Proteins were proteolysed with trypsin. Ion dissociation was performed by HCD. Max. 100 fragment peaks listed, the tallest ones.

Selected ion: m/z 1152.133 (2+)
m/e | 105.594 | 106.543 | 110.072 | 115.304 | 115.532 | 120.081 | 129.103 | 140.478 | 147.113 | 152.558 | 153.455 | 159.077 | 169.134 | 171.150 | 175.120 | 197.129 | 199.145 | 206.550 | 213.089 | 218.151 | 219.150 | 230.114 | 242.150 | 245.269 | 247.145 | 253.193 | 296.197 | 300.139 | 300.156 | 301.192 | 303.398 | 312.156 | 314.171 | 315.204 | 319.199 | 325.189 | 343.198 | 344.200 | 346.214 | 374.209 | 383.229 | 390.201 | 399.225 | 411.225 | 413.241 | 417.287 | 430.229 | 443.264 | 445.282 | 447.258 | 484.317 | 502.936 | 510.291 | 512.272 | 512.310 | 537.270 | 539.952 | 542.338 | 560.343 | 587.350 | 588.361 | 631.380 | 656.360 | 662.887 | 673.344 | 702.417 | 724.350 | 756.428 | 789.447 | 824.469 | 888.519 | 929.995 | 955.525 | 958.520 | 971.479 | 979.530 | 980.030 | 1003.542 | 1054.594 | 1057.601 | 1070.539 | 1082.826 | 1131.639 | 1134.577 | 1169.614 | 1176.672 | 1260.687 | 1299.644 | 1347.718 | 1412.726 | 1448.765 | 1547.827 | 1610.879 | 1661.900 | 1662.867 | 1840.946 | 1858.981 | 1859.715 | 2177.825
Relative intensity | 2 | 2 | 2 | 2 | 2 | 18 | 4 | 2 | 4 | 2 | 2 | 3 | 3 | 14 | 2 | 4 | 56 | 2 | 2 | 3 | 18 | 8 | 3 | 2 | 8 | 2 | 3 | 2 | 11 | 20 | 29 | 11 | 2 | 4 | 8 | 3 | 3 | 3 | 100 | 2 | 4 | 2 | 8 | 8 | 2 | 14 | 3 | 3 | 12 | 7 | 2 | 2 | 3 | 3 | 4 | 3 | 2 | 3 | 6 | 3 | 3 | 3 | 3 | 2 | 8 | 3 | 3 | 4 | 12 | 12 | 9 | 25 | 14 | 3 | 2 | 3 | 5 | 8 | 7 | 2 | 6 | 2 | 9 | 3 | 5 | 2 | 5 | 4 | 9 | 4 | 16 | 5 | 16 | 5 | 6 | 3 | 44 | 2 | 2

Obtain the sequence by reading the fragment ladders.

For precursor m/z 1152.133 and charge 2+: neutral mass 2302.251 Da.

y ladder, read from the C-terminal end, beginning with water plus a proton (19.018):
y1 147.113: +128.095 = K
y2 218.151: +71.038 = A
y3 319.199: +101.048 = T
y4 447.258: +128.059 = Q
y5 560.343: +113.085 = L/I
y6 631.380: +71.037 = A
y7 702.417: +71.037 = A
y8 789.447: +87.030 = S
y9 888.519: +99.072 = V
y10 1003.542: +115.023 = D
y11 1131.639: +128.097 = K
y12 1260.687: +129.048 = E
y13 1347.718: +87.031 = S
y14 1448.765: +101.047 = T
y15 1547.827: +99.062 = V
y16 1662.867: +115.040 = D
y18 1858.981: +196.114 = tentatively P + V, order unknown
Step from the last y ion to MH+: 444.28 = an unresolved gap

Here is the b series, read from the N-terminus and starting from a proton (1.007):
b2 199.145: +198.138 = tentatively V + V
b3 346.214: +147.069 = F
b4 445.282: +99.068 = V
b5 542.338: +97.056 = P
b7 756.428: +214.090 = tentatively D + V, order unknown

From b 542.338, y 1662.867 and the neutral mass: 99.06 = V

Sequence with mass gaps: (198.138 Da)FVPVDVTSEKDVSAALQTAK. Any L could be I.

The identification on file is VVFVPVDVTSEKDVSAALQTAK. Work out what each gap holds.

198.138 = VV (calculated 198.137)
Whole peptide: calculated 2302.242 Da, measured 2302.251.

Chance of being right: 0.99
Assignments:
120.081 imm. F
129.103 y1-H2O
147.113 y1
159.077 SA internal
169.134 VP-CO internal
171.150 a2
197.129 VP internal
199.145 b2
218.151 y2
219.150 VF-CO internal
230.114 QT internal
242.150 LQ internal
247.145 VF internal
296.197 VPV internal
312.156 PVD internal
314.171 VDV internal
319.199 y3
343.198 KDV internal
344.200 FVP internal
346.214 b3
411.225 VPVD internal
417.287 a4
430.229 y4-NH3
443.264 VFVP internal
445.282 b4
447.258 y4
512.272 PVDVT internal
542.338 b5
560.343 y5
631.380 y6
702.417 y7
756.428 b7
789.447 y8
888.519 y9
929.995 y18 2+
979.530 y19 2+
980.030 y19 2+ M+1
1003.542 y10
1131.639 y11
1260.687 y12
1347.718 y13
1448.765 y14
1547.827 y15
1662.867 y16
1858.981 y18